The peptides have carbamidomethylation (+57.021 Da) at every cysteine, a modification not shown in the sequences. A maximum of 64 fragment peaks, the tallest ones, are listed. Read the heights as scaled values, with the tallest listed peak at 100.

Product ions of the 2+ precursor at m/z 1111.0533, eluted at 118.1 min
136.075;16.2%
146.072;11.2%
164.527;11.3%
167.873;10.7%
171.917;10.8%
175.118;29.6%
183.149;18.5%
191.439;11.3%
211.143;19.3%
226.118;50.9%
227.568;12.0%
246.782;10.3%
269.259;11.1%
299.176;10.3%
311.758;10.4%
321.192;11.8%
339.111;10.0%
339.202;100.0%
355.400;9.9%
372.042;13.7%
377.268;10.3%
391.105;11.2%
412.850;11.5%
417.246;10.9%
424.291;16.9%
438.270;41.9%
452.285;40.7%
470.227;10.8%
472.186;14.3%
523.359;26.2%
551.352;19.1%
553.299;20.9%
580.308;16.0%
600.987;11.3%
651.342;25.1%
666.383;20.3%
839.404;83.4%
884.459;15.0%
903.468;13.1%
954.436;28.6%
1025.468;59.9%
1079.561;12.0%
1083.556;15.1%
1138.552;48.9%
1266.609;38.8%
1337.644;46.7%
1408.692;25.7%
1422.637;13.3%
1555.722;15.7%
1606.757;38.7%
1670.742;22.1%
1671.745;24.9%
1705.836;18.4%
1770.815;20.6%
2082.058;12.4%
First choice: LPQLVDM[Oxidation]AAQIADGMAYIER (0.99)
PTMs: oxidation on M7; Molecular formula: C96H157N25O31S2; Monoisotopic mass: 2220.0919 Da; Mass error: +0.1 ppm; Bonds covered: 16 of 19; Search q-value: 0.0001; Source protein: Tyrosine-protein kinase Yes (YES1, P07947); Measured neutral mass: 2220.092 Da
Ions assigned:
175.118	y1 +R
417.246	y3 +IE
580.308	y4 +Y
651.342	y5 +A
839.404	y7 +GM
954.436	y8 +D
1025.468	y9 +A
1138.552	y10 +I
1266.609	y11 +Q
1337.644	y12 +A
1408.692	y13 +A
1555.722	y14 +M[Oxidation]
1670.742	y15 +D
211.143	b2 +LP
339.202	b3 +Q
452.285	b4 +L
551.352	b5 +V
666.383	b6 +D
884.459	b8 +M[Oxidation]A
1083.556	b10 +AQ
1606.757	y15-CH4SO
321.192	b3-H2O
183.149	a2
424.291	a4
523.359	a5
226.118	int PQ
438.270	int PQLV
553.299	int PQLVD
136.075	immonium Y
1671.745	y15 iso1

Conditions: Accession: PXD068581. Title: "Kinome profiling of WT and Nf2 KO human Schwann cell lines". Taxon: Homo sapiens. Sample details: strain: hTERT ipn02.3 2lambda Schwann cell line; material: cultured Schwann cells; genotype: NF2 knockout; clone: NF2 knockout clone 3; medium: DMEM with 10% fetal bovine serum; extract: multiplexed kinase inhibitor bead (MIB) enrichment. Peptides were generated by digestion with trypsin. The spectra come from Q Exactive HF, and fragmentation was by HCD.